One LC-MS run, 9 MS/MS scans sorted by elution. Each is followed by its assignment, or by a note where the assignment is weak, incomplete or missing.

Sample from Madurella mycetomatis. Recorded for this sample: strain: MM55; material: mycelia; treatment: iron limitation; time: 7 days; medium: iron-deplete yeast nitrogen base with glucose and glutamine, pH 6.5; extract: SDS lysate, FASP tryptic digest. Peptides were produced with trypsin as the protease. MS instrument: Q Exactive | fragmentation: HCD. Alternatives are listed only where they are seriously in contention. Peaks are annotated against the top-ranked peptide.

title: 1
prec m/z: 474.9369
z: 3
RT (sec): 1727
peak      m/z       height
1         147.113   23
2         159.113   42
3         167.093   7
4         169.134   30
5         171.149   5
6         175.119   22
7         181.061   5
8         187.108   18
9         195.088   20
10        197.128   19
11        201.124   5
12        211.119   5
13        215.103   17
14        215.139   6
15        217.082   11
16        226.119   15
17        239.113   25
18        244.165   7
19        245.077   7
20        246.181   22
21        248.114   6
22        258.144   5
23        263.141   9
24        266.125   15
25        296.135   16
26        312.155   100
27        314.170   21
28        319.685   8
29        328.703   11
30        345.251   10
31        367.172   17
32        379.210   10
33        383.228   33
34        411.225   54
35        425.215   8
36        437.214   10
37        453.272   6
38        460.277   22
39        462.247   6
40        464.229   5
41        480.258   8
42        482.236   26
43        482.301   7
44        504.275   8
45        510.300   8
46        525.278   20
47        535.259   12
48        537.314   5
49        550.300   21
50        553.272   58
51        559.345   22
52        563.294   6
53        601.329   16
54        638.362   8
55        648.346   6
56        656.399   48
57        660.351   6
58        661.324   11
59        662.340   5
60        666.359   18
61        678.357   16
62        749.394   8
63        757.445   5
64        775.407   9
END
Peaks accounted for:
mz,ion
147.113,y1 +K
246.181,y2 +V
345.251,y3 +V
460.277,y4 +D
559.345,y5 +V
656.399,y6 +P
328.703,y6++
757.445,y7 +T
187.108,b2 +SV
425.215,b4 +TH
482.236,b5 +G
553.272,b6 +A
666.359,b7 +L
464.229,b5-H2O
535.259,b6-H2O
648.346,b7-H2O
749.394,b8-H2O
159.113,a2
525.278,a6
638.362,a7
266.125,int. HGA
296.135,int. THG
312.155,int. PVD
314.170,int. VDV
367.172,int. THGA
379.210,int. HGAL
383.228,int. ALTP
411.225,int. PVDV
Assignment: SVTHGALTPVDVVK
Assignment confidence: firm, 99%
Mods: none; Molecular formula: C63H107N17O20; Precursor error: +0.7 ppm; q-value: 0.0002; Protein's organism: Madurella mycetomatis; Specificity: one end was not made by the enzyme; Stretches of unproven order: S1-V2, T3-H4

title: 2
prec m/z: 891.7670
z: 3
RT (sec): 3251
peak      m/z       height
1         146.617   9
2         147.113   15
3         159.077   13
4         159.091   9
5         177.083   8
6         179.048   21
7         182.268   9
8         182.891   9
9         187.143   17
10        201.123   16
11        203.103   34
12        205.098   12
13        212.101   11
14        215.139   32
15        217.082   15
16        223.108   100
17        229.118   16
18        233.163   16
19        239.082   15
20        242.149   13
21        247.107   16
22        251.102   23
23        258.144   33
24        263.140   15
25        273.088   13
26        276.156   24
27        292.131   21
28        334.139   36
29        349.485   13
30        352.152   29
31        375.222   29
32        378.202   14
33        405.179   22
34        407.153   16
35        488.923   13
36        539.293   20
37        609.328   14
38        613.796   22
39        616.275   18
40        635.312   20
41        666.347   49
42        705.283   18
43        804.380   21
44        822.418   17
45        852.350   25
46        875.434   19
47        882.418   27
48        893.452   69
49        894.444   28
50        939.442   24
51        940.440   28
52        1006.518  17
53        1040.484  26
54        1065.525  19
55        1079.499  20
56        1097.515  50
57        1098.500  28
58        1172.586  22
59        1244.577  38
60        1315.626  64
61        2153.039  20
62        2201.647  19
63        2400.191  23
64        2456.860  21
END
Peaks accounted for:
mz,ion
147.113,y1 +K
276.156,y2 +E
375.222,y3 +V
609.328,y5 +AY
666.347,y6 +G
882.418,y8 +TN[Deamidated]
939.442,y9 +G
1040.484,y10 +T
1097.515,y11 +G
2153.039,y22
251.102,b2 +SY
352.152,b3 +T
1244.577,b13
1315.626,b14 +A
258.144,y2-H2O
1079.499,y11-H2O
334.139,b3-H2O
405.179,b4-H2O
613.796,b13-H2O++
223.108,a2
159.077,int. GT
187.143,int. TL-CO
201.123,int. VE-CO
203.103,int. TT
205.098,int. FG
215.139,int. TL
217.082,int. TN[Deamidated]
229.118,int. VE
242.149,int. LGA
263.140,int. YV
292.131,int. GAY
407.153,int. N[Deamidated]GAY
940.440,y9 M+1
Assignment: SYTAPGTHGTTLGAIFGTGTN[Deamidated]GAYVEK isolated at M+1
Assignment confidence: good, 90%
Mods: deamidation on N21; Molecular formula: C118H178N30O41; Protein's organism: Madurella mycetomatis; Stretches of unproven order: S1-Y2, A4-P5, G6-G13, I15-F16, T20-N21, A23-Y24

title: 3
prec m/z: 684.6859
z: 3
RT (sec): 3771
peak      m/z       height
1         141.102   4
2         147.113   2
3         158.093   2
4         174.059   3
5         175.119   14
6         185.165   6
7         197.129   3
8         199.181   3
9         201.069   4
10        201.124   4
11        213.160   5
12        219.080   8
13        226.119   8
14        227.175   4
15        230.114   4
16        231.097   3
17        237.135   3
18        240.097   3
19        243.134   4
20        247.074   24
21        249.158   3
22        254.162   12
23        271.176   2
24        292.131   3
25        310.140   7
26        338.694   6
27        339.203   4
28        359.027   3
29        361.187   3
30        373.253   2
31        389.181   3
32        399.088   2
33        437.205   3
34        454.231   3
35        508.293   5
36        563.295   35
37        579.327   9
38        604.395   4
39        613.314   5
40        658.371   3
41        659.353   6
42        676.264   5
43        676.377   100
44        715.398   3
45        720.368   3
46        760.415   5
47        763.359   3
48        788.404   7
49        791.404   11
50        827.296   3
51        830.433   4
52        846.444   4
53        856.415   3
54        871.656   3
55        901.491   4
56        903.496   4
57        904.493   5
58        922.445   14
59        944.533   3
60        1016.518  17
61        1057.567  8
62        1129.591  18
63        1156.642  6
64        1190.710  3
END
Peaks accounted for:
mz,ion
175.119,y1 +R
508.293,y4 +GYL
579.327,y5 +A
676.377,y6 +P
338.694,y6++
791.404,y7 +D
904.493,y8 +L
1129.591,y10 +PQ
846.444,y15++
247.074,b2 +MD
613.314,b5 +IPR
922.445,b8 +PPD
158.093,y1-NH3
271.176,y2-NH3
659.353,y6-NH3
219.080,a2
226.119,int. PQ
254.162,int. PR
292.131,int. AGY
310.140,int. PPD
339.203,int. PQL
389.181,int. PAGY
454.231,int. DPQL
563.295,int. PRPPD
Assignment: MDIPRPPDPQLDPAGYLR isolated at M+1
Assignment confidence: firm, 99%
Mods: none; Molecular formula: C91H143N25O27S; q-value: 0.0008; Protein's organism: Madurella mycetomatis; Stretches of unproven order: M1-D2, P4-R5, P6-D8, P9-Q10, G15-L17

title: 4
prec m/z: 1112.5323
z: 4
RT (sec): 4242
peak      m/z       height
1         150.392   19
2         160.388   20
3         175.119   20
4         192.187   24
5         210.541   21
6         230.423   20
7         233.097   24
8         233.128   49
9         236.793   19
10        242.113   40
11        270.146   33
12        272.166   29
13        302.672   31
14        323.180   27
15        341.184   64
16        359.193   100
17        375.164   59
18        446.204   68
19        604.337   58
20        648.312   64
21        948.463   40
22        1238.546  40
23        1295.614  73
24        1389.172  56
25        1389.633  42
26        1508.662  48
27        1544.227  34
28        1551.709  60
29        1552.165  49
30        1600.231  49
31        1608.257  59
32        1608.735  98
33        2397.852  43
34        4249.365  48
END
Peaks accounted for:
mz,ion
175.119,y1 +R
604.337,y4 +IC[Carbamidomethyl]R
302.672,y4++
1295.614,y10
648.312,y10++
1238.546,y20++
1551.709,y26++
1608.257,y27++ +L
359.193,b4
270.146,b3-H2O
341.184,b4-H2O
375.164,int. PYN
446.204,int. PYNA
Assignment: VSTAVVEPYNAVLSTHSTIENSDC[Carbamidomethyl]TFLVDNEAVYDIC[Carbamidomethyl]RR isolated at M+2
Assignment confidence: tentative, 60%

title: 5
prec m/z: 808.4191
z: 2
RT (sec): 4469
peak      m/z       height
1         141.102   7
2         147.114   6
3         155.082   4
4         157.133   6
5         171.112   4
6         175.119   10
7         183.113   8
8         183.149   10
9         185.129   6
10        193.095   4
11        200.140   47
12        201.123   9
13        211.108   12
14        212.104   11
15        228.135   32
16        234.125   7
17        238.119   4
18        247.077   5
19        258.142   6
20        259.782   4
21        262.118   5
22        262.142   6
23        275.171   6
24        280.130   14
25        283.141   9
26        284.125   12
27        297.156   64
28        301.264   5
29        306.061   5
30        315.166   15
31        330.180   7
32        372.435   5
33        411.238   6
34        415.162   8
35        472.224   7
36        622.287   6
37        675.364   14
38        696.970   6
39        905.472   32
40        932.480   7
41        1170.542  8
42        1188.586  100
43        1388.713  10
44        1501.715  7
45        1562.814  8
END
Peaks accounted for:
mz,ion
175.119,y1 +R
675.364,y6
905.472,y8 +MV
1188.586,y11 +PAD
1388.713,y13 +SI
228.135,b2 +NI
315.166,b3 +S
211.108,b2-NH3
297.156,b3-H2O
200.140,a2
171.112,int. IG
183.113,int. IS-H2O
201.123,int. IS
247.077,int. DM
284.125,int. PAD
415.162,int. PADM
Assignment: NISIPADMVGC[Carbamidomethyl]IIGR
Assignment confidence: good, 90%
Mods: carbamidomethylation on C11; Molecular formula: C68H118N20O21S2; Precursor error: +0.9 ppm; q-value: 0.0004; Protein's organism: Madurella mycetomatis; Specificity: one end was not made by the enzyme; Stretches of unproven order: N1-I2, P5-D7, M8-V9, G10-G14

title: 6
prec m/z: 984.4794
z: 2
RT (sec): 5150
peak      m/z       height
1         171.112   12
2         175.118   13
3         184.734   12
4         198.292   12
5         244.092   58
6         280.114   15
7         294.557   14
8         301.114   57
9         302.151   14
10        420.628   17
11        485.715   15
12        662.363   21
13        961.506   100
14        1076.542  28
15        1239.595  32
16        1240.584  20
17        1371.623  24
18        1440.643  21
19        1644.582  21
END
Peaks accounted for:
mz,ion
175.118,y1 +R
662.363,y5
961.506,y8 +GLE
1076.542,y9 +N[Deamidated]
1239.595,y10 +Y
244.092,b2 +NE
301.114,b3 +G
171.112,int. GI
Assignment: NEGILAMYN[Deamidated]GLESTLWR
Assignment confidence: fair, 70%

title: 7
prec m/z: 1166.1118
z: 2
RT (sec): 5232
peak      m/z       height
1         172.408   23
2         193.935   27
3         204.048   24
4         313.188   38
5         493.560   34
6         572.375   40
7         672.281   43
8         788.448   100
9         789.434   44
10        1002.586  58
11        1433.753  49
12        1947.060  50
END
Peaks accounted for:
mz,ion
572.375,y6
788.448,y8 +SE
1002.586,y10 +TI
1433.753,y14
313.188,int. GLAA
Assignment: LAIEEGN[Deamidated]GISNMVTISEGLAAIK
Assignment confidence: tentative, 55%

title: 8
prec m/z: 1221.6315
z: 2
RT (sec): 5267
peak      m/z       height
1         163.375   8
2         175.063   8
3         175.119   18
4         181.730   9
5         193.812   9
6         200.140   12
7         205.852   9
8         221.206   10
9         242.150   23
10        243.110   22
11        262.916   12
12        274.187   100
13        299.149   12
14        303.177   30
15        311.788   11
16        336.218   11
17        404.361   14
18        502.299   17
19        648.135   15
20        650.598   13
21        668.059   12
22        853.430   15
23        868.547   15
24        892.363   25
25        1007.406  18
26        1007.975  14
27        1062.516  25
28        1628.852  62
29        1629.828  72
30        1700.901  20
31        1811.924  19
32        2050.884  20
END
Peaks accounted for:
mz,ion
175.119,y1 +R
274.187,y2 +V
502.299,y4 +ID
1062.516,y9
1628.852,y14
Assignment: VLSANQQAPLNIESLMNDIDVR isolated at M+2
Assignment confidence: tentative, 60%

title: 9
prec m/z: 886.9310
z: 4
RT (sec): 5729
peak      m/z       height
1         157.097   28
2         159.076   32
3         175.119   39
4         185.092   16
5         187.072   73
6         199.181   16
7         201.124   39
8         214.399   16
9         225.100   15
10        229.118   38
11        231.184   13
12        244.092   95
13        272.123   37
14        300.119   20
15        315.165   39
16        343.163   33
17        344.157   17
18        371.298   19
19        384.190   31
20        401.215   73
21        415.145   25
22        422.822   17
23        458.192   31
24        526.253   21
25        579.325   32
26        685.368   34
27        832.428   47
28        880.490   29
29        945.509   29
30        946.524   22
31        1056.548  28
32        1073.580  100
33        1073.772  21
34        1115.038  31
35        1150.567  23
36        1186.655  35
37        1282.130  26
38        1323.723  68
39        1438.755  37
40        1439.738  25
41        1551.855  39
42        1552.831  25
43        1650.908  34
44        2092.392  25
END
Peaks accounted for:
mz,ion
175.119,y1 +R
401.215,y3 +PE
685.368,y6 +NAV
832.428,y7 +F
945.509,y8 +L
1073.580,y9 +Q
1186.655,y10 +I
1323.723,y11 +H
1438.755,y12 +D
1551.855,y13 +L
1650.908,y14 +V
1115.038,y18++
1150.567,y19++ +A
187.072,b2 +DA
244.092,b3 +G
343.163,b4 +V
458.192,b5 +D
384.190,y3-NH3
1056.548,y9-NH3
159.076,a2
315.165,a4
157.097,int. GV
185.092,int. PS
201.124,int. DI-CO
229.118,int. DI
272.123,int. GVD
300.119,int. PSN[Deamidated]
415.145,int. PSN[Deamidated]D
Assignment: DAGVDIIPSN[Deamidated]DFAYYDHVLDHIQLFNAVPER
Assignment confidence: good, 85%
Alternative assignments: DAGVDIIPSNDFAYYDHVLDHIQLFNAVPER isolated at M+1, speculative, 5%
A deamidated peptide is hard to tell from a heavier isotope of the unmodified one.
Mods: deamidation on N10; Molecular formula: C161H234N40O51; Precursor error: +0.1 ppm; Protein's organism: Madurella mycetomatis; Stretches of unproven order: D1-A2, I6-F12, Y14-H17, N26-V28, P29-E30